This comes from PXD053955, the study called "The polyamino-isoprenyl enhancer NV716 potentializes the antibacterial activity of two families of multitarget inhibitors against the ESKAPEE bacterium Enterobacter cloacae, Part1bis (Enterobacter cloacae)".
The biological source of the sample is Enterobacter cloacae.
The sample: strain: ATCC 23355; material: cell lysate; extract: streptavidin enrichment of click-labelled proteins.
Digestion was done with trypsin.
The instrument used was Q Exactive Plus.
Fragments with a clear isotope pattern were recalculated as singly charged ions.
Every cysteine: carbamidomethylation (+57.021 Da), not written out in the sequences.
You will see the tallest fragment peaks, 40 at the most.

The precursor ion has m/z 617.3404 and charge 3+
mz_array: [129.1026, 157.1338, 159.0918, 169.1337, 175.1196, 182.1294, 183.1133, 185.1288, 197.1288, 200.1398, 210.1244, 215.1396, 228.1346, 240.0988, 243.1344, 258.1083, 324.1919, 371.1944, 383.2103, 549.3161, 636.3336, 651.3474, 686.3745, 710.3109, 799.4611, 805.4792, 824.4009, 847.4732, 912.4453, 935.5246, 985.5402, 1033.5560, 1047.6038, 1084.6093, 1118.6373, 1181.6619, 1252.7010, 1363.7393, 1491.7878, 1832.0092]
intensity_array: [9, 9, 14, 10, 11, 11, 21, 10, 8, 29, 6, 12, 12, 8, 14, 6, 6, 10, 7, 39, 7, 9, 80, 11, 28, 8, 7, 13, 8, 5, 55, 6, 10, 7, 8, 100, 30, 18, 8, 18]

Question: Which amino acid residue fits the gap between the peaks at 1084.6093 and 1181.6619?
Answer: The residue matching the gap of 97.0526 is proline (P), residue mass 97.0528.

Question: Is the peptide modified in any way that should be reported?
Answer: None to report.

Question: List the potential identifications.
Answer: QVLEQAPVWLHGFVAR
P(correct): 0.99

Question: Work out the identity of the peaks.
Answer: 1181.6619 y(10), 686.3745 y(6), 985.5402 y(8), 549.3161 y(5), 1252.7010 y(11), 200.1398 a(2), 799.4611 y(7), 1363.7393 y(12)-NH3, 159.0918 W immonium, 243.1344 int(LE), 847.4732 b(8)-H2O, 228.1346 b(2), 215.1396 int(LE-CO), 175.1196 y(1), 169.1337 int(PV-CO), 371.1944 int(LEQ), 197.1288 int(PV), 1491.7878 y(13)-H2O, 240.0988 int(EQ-H2O), 1084.6093 y(9), 383.2103 int(PVW), 324.1919 b(3)-NH3, 210.1244 b(2)-H2O, 258.1083 int(EQ), 1033.5560 b(9)-H2O

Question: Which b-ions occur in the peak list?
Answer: b2.

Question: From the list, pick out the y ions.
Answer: y1, y5, y6, y7, y8, y9, y10 and y11.

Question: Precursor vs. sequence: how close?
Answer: Theoretical m/z 617.3406; mass error -0.3 ppm.

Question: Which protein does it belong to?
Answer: 4-diphosphocytidyl-2-C-methyl-D-erythritol kinase (ispE, A0A427KGD7), residues 256 to 271.